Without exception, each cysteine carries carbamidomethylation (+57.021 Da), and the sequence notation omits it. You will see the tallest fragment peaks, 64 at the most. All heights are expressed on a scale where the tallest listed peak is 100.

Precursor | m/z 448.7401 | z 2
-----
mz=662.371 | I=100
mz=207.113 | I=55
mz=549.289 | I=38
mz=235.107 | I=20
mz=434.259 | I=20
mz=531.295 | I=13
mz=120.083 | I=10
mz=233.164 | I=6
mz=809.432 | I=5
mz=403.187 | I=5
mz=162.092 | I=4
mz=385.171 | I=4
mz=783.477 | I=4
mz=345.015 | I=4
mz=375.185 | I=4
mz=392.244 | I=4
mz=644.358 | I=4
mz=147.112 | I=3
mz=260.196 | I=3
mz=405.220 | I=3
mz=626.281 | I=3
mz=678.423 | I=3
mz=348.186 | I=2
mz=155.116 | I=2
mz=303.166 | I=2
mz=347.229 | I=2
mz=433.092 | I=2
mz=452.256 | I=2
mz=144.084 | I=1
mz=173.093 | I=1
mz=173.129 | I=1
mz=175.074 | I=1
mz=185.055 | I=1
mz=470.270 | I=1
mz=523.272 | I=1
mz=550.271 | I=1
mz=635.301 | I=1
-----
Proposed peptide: SFIDSSIK, confident
Theoretical neutral mass: 895.4651 Da | Explained intensity: 78% | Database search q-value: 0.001
Peak annotations:
662.371	y6
207.113	a2
549.289	y5
235.107	b2
434.259	y4
120.083	imm. F
809.432	y7
644.358	y6-H2O
147.112	y1
260.196	y2
405.220	y7++
348.186	b3
347.229	y3

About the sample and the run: Origin (species): Cicer arietinum. Proteolysis was carried out with trypsin. Instrument for these spectra: TripleTOF 6600.